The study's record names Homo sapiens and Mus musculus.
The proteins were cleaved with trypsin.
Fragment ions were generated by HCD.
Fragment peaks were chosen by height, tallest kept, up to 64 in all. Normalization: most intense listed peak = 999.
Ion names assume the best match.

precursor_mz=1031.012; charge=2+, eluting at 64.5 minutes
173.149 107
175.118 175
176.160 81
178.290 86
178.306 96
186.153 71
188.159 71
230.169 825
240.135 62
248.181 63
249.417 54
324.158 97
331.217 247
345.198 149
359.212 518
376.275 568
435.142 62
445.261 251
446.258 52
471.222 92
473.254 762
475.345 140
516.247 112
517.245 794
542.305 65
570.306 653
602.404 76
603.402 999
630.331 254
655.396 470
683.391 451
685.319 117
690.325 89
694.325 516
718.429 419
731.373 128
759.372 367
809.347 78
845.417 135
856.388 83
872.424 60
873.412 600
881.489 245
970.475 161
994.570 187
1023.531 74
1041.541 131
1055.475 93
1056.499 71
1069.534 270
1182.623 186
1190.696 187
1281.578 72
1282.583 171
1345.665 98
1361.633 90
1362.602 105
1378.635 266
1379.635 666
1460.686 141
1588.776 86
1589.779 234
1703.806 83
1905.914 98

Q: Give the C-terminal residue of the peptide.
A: R, that is, arginine.

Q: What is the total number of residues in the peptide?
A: Length: 15 residues.

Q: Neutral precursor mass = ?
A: The expression (m/z − 1.00728) × 2 evaluates to 2060.009 Da.

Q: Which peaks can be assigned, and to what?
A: y1 at 175.118 | y5 at 694.325 | y6 at 809.347 | y10 at 1281.578 | y11 at 1378.635 | y13 at 1588.776 | b1 at 359.212 | b2 at 473.254 | b3 at 570.306 | b4 at 683.391 | a1 at 331.217 | a2 at 445.261 | a3 at 542.305 | a4 at 655.396 | int PPEF at 471.222 | int PPEFVD at 685.319 | intact tag at 230.169

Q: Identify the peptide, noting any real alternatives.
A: (tmt)-ENPLPPEFVDYNNQR [0.99]